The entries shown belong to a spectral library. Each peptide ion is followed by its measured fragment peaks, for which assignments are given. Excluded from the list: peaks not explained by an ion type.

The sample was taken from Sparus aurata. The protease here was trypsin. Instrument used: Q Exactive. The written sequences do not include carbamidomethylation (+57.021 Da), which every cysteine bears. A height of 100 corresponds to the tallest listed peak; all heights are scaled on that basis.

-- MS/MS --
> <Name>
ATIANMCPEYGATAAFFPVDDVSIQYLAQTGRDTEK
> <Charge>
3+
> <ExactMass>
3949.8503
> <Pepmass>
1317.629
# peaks
[2135.063, 100.0] = y19
[1595.266, 60.3] = y29^2
[1068.034, 55.5] = y19^2
[2282.124, 52.4] = y20
[1005.495, 48.5] = y9
[602.296, 47.4] = b6
[585.272, 44.8] = b6-NH3
[1609.816, 43.6] = y14
[454.230, 41.5] = b5-NH3
[584.285, 40.0] = b6-H2O
[1336.665, 36.7] = y24^2
[1708.873, 36.6] = y15
[1118.582, 35.8] = y10
[1281.643, 32.6] = y11
[286.176, 32.4] = b3
[390.166, 30.7] = internal-PEY
[1824.923, 29.8] = y16 iso1
[317.128, 27.9] = internal-ANM
[1400.689, 27.9] = y26^2
[1938.950, 26.3] = y17
[1823.909, 24.4] = y16
[1250.618, 24.2] = y22^2
[357.213, 23.9] = b4
[1409.695, 23.4] = y12
[2429.179, 22.1] = y21
[806.404, 21.7] = y7
[619.273, 21.0] = internal-PEYGAT
[471.256, 21.0] = b5
[1392.684, 20.4] = y12-NH3
[299.171, 20.2] = internal-IAN
[744.318, 17.9] = b7-H2O
[526.247, 16.9] = internal-PVDDV
[406.122, 16.9] = internal-NMC
[1586.272, 16.6] = y29-H2O^2
[1482.215, 16.5] = y27^2
[854.945, 16.1] = y15^2
[427.182, 16.1] = internal-PVDD
[745.301, 15.7] = b7-NH3
Confidence: 99%